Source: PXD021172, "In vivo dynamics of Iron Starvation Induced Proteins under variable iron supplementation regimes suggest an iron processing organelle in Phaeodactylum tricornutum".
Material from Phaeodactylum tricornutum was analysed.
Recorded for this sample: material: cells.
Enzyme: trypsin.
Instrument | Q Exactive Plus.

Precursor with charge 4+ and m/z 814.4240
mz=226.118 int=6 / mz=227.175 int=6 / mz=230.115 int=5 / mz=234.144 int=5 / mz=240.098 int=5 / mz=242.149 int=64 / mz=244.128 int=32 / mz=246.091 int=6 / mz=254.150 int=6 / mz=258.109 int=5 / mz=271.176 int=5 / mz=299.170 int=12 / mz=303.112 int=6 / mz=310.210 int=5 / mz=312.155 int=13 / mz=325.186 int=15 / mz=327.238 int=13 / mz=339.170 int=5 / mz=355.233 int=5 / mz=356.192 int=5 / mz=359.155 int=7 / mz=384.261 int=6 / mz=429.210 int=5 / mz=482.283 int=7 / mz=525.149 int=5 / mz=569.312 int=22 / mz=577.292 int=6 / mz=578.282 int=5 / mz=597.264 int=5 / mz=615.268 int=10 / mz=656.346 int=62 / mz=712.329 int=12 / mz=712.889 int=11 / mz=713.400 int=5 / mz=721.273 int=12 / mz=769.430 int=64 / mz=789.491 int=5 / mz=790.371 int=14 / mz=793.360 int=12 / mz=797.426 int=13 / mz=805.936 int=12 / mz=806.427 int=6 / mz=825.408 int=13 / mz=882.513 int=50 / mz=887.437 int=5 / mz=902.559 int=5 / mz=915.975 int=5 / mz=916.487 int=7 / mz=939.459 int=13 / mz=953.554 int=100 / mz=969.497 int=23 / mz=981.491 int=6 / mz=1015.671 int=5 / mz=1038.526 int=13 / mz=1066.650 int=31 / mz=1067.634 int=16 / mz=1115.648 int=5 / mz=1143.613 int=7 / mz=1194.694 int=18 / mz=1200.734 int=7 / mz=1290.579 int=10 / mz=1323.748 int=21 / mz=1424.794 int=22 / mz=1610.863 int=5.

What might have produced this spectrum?
* AGLLGEGNKEPINMGYWTEQIAILSSHGLR - 99%

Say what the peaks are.
int(LL) = 227.175 | int(EQ-CO) = 230.115 | int(EQ-H2O) = 240.098 | b3 = 242.149 | int(NM) = 246.091 | int(EQ) = 258.109 | y2-NH3 = 271.176 | int(NMG) = 303.112 | int(PIN) = 325.186 | a4 = 327.238 | b4 = 355.233 | int(TEQ) = 359.155 | int(EGNK) = 429.210 | y4 = 482.283 | y5 = 569.312 | y6 = 656.346 | y13++ = 712.889 | y7 = 769.430 | y14-NH3++ = 797.426 | y14++ = 805.936 | y8 = 882.513 | y16++ = 915.975 | y9 = 953.554 | b10 = 969.497 | y17++ = 981.491 | y18++ = 1038.526 | y11 = 1194.694 | y12 = 1323.748 | y13 = 1424.794 | y14 = 1610.863

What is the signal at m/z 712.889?
mz=712.889; ion=y13++; description=the last 13 residues (TEQIAILSSHGLR), charge 2+

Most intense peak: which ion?
m/z 953.554 is y9: the last 9 residues (AILSSHGLR), charge 1+.